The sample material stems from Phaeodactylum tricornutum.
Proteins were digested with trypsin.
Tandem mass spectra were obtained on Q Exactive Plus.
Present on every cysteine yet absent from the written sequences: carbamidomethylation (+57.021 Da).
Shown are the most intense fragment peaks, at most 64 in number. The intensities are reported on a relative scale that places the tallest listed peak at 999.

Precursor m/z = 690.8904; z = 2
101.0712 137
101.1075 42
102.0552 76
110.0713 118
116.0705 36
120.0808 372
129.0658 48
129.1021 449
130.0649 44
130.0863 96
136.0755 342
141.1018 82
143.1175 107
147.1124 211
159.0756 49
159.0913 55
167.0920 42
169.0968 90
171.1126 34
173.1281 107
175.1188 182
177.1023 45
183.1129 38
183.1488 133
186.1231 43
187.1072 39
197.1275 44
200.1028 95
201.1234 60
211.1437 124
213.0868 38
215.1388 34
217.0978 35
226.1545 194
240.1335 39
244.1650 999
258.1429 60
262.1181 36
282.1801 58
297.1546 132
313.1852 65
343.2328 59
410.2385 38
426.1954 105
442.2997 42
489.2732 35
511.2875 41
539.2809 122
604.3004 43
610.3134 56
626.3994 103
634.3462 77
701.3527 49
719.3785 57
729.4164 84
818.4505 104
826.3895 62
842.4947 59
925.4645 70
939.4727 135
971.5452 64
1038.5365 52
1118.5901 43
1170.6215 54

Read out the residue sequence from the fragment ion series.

Precursor neutral mass is 1379.766 Da (m/z 690.8904, charge state 2+).

y ions read from the C-terminal end; the starting point is water plus a proton (19.018):
y1 147.1124: +128.0946 = K
y2 244.1650: +97.0526 = P
y3 343.2328: +99.0678 = V
y4 442.2997: +99.0669 = V
y? 729.4164: +287.1167 = a mass that would fit T + W
y? 842.4947: +113.0783 = L/I
y? 971.5452: +129.0505 = E
From the final y ion to the whole peptide (MH+): 409.23 = a gap that this step does not resolve

b ions: N-terminus first, starting mass one proton (1.007):
b2 211.1437: +210.1364 = a mass that would fit L/I + P
b3 282.1801: +71.0364 = A
b4 410.2385: +128.0584 = Q
b5 539.2809: +129.0424 = E
b? 939.4727: +400.1918 = a gap that this step does not resolve
b? 1038.5365: +99.0638 = V
How far from the last b ion to MH+ minus water? 324.23 = a gap that this step does not resolve

Combined: {210.1364}AQEL{287.1167}VVPK. These steps give only the mass of each gap. Leu and Ile weigh the same, so both are written L.

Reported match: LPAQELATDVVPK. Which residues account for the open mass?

210.1364 Da is LP, whose residues add up to 210.137.
287.1167 Da is ATD, whose residues add up to 287.112.
Calculated mass 1379.766 Da; observed 1379.766 Da.

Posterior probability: 0.99
Peak labels:
101.0712	imm(Q)
101.1075	imm(K)
102.0552	imm(E)
129.1021	y1-H2O
130.0863	y1-NH3
147.1124	y1
183.1488	a2
211.1437	b2
226.1545	y2-H2O
244.1650	y2
282.1801	b3
297.1546	int(PAQ)
343.2328	y3
410.2385	b4
426.1954	int(PAQE)
442.2997	y4
511.2875	a5
539.2809	b5
610.3134	int(PAQELA)
634.3462	y12^2
729.4164	y7
842.4947	y8
939.4727	b9
971.5452	y9
1038.5365	b10